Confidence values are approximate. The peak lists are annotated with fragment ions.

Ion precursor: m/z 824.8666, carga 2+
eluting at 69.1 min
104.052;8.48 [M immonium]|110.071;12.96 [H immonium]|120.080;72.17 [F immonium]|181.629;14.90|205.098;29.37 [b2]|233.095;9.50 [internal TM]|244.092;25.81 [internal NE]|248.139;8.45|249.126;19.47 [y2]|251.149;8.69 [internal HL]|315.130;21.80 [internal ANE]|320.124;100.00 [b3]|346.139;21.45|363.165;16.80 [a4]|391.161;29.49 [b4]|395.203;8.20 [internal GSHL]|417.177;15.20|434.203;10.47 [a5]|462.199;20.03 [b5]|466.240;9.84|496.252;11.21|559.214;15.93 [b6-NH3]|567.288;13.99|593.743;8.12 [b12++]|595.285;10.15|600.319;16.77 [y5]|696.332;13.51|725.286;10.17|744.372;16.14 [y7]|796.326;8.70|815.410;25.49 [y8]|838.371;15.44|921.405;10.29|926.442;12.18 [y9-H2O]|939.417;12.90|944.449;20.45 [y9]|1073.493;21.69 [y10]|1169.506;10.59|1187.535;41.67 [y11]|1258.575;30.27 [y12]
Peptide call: FGDAANEEAGSHLTMV
Chance of being right: 0.99
PTMs: none; Formula: C69H105N19O26S; Share of listed intensity explained: 76%; Residues whose order the peaks leave open: F1-G2, G10-S11, L13-T14, M15-V16

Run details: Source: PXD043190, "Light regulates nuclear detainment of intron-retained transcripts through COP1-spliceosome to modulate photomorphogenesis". The sample derives from Arabidopsis thaliana. Conditions of this sample: genotype: DCS2 overexpression (YFP tag); treatment: immunoprecipitation bait DCS2 (YFP tag). Proteolytic enzyme: trypsin. Fragment spectra were generated by HCD and measured on Orbitrap Fusion.